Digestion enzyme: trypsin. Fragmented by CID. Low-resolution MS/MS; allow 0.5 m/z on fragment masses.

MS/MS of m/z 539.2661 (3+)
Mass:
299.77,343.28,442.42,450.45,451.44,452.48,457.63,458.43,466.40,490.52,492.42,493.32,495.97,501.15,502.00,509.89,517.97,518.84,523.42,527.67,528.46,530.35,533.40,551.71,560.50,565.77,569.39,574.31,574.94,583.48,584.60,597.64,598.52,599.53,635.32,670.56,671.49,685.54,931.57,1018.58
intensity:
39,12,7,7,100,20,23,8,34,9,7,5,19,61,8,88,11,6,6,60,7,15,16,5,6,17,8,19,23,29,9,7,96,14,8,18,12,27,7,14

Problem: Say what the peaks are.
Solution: {"y2++": 299.77, "y3++": 343.28, "y1+": 451.44, "y1+ iso1": 452.48, "b7++": 466.40, "b8++": 509.89, "prec-H2O+++": 533.40, "b9-H2O++": 574.31, "b9++": 583.48, "y2+": 598.52, "y2+ iso1": 599.53, "y3+": 685.54, "b7+": 931.57, "b8+": 1018.58}

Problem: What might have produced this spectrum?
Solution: {"QSHDYNWSFK[+304.2071]": "strong, 95%"}